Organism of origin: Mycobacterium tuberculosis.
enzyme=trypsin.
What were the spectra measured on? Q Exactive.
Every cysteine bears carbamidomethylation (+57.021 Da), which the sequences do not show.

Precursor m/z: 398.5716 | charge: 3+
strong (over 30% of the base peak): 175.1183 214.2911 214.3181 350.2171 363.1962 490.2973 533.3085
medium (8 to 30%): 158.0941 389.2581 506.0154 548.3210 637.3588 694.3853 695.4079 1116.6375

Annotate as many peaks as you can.
175.1183 y1 +R, 363.1962 y3 +ST, 533.3085 y5 +GI, 350.2171 b3 +IVH, 548.3210 b5 +PT, 158.0941 y1-NH3

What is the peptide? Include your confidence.
IVHPTLGISTR
Chance of being right: 0.99

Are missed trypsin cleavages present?
No site was missed.

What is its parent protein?
Probable serine protease HtrA1 (htrA1, O06291), residues 437 to 447.

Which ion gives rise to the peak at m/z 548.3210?
m/z 548.3210 is assigned as b5, that is, the first 5 residues (IVHPT), charge 1+.